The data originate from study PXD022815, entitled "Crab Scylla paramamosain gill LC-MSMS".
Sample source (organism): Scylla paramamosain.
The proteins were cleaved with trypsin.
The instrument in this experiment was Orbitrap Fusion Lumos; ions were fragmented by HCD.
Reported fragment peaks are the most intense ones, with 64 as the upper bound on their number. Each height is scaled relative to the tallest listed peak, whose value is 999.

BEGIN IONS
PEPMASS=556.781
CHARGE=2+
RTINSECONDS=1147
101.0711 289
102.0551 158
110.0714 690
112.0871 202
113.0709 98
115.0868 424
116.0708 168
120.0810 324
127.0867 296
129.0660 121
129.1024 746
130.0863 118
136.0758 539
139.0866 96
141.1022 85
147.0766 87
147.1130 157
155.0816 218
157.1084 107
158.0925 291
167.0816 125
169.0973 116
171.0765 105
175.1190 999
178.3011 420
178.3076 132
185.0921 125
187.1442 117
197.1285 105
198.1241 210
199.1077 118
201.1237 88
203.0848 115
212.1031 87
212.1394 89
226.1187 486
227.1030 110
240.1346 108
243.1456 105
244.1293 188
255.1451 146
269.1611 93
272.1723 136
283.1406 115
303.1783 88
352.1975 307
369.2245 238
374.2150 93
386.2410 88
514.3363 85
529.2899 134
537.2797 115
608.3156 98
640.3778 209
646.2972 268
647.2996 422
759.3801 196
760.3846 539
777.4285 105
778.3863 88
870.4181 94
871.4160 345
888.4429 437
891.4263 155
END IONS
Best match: AGPQLNM[+31.9898]PPR (highly likely, 90%)
Modified residues: dioxidation on M7; Molecular formula: C46H77N15O15S; Explained intensity: 31%; Cleavages seen: 7 of 9; Protein: Sm protein B (O3P69_005576, A0AAW0U874); Protein's organism: Scylla paramamosain; Neutral mass: 1111.547 Da; Order taken from the database: A1-G2, N6-M7
Explained peaks: a2 101.07, Imm-R-17 112.09, b2 129.07, y1-18 157.11, y1-17 158.09, y1 175.12, a3 198.12, b3 226.12, y2-17 255.15, y2 272.17, internal GPQ 283.14, y3-17 352.20, y3 369.22, y5 646.30, y6 759.38, y7-17 870.42